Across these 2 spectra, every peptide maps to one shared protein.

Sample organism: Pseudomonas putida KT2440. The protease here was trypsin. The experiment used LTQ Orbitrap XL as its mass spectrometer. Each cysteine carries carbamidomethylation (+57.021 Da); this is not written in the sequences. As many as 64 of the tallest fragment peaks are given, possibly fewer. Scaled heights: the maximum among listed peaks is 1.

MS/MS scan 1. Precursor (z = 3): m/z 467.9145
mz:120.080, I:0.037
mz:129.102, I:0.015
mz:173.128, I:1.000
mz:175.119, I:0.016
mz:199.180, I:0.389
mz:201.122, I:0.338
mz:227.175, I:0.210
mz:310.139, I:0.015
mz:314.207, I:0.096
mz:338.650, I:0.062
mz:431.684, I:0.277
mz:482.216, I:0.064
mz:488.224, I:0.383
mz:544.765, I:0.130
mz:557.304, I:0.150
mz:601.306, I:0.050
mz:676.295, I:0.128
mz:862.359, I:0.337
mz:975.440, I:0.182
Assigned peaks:
120.080	imm(F)
173.128	a2
175.119	y1
199.180	internal LL-CO
201.122	b2
227.175	internal LL
310.139	y4++
314.207	b3
338.650	y5++
431.684	y7++
482.216	y3
488.224	y8++
544.765	y9++
601.306	y10++
676.295	y5
862.359	y7
975.440	y8
Match: SLLLLGEGHCFR (firm)

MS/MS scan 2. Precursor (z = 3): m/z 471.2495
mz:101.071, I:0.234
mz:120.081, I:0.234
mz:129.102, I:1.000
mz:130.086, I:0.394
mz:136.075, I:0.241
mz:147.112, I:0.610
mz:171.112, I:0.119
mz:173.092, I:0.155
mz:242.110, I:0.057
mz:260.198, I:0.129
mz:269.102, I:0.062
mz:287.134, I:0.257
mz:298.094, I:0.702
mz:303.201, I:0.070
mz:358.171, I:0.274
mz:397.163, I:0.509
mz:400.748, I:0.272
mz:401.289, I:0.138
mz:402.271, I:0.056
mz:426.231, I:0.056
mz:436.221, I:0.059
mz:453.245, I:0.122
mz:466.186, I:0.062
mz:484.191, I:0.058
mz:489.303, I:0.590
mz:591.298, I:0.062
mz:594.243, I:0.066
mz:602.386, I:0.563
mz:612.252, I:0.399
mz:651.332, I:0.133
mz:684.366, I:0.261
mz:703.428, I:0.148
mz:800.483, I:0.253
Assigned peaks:
101.071	imm(Q)
129.102	y1-H2O
130.086	y1-NH3
147.112	y1
298.094	b2
303.201	y3
397.163	b3
400.748	y8++
402.271	y4
466.186	b4-H2O
484.191	b4
489.303	y5
594.243	b5-H2O
602.386	y6
612.252	b5
703.428	y7
800.483	y8
Match: CHVSQPTLSVGVK (firm)

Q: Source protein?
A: Oxidative and nitrosative stress transcriptional dual regulator (oxyR, Q88C74).

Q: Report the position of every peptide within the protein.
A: CHVSQPTLSVGVK (25-37), SLLLLGEGHCFR (190-201).

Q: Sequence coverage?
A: They cover 8% of the protein, 25 of its 308 residues.